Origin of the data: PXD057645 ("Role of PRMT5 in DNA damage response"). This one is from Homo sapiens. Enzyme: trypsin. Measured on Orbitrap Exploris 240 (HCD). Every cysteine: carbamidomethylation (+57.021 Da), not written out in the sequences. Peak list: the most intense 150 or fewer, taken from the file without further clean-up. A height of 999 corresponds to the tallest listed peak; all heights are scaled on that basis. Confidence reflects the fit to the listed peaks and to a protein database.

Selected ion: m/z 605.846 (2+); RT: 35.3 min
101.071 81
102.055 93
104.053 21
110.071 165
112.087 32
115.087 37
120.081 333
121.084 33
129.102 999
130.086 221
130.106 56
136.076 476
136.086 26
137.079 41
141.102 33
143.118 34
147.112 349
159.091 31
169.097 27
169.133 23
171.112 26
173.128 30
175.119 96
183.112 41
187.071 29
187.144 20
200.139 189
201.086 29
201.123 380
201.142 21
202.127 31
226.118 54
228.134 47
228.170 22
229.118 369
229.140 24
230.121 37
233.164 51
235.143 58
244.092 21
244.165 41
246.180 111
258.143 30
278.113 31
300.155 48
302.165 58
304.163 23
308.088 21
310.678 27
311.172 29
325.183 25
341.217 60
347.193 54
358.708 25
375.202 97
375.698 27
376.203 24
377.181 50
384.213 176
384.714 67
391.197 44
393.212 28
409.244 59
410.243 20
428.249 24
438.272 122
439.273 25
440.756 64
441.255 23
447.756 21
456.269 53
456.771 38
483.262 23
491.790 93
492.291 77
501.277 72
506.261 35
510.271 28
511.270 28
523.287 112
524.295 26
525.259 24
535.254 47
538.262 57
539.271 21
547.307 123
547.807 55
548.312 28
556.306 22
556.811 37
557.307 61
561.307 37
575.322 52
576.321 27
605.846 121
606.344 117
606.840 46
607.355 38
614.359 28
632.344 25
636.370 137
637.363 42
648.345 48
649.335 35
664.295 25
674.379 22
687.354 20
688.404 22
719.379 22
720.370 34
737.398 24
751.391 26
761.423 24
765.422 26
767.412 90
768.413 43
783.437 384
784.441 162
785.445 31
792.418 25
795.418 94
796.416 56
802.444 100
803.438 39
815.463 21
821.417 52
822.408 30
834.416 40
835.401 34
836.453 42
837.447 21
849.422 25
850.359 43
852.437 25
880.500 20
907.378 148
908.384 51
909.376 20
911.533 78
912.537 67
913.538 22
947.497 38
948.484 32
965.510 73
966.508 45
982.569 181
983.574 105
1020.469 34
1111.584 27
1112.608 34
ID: VEAKFINYVK
Conf.: 0.99
Competing matches: none close
Calculated mass: 1209.6758 Da
Intensity explained: 66%
Bond coverage: 9 of 9
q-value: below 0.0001
Taxon: Homo sapiens
Assigned peaks: 129.10 y_1-H2O, 136.08 immonium Y, 783.44 y_6, 201.12 a_2, 229.12 b_2, 147.11 y_1, 120.08 immonium F, 130.09 y_1-NH3, 200.14 int. AK, 982.57 y_8, 784.44 y_6 13C, 636.37 y_5, 547.31 y_9-H2O²⁺, 605.85 p²⁺, 606.34 p²⁺ 13C, 523.29 y_4, 246.18 y_2, 983.57 y_8 13C, 802.44 b_7, 375.20 int. FIN, 102.06 immonium E, 491.79 y_8²⁺, 911.53 y_7, 492.29 y_8²⁺ 13C, 965.51 b_8, 912.54 y_7 13C, 557.31 b_5-H2O, 409.24 y_3, 538.26 int. FINY, 130.11 y_1-H2O 13C, 547.81 y_9-H2O²⁺ 13C, 456.27 y_7²⁺, 575.32 b_5, 377.18 int. NYV, 300.16 b_3, 228.13 int. IN, 606.84 p²⁺ 13C2, 966.51 b_8 13C, 391.20 int. INY, 137.08 immonium Y 13C, 456.77 y_7²⁺ 13C, 947.50 b_8-H2O, 230.12 b_2 13C, 506.26 y_4-NH3, 121.08 immonium F 13C, 948.48 b_8-NH3, 785.45 y_6 13C2, 202.13 a_2 13C, 278.11 int. NY, 201.09 int. EA, 393.21 b_7-NH3²⁺, 548.31 y_9-H2O²⁺ 13C2, 576.32 b_5 13C, 524.30 y_4 13C, 376.20 int. FIN 13C, 428.25 b_4, 483.26 b_8²⁺, 556.31 y_9²⁺, 913.54 y_7 13C2, 228.17 y_2-H2O, 688.40 b_6, 201.14 int. AK 13C, 539.27 int. FINY 13C, 447.76 y_7-NH3²⁺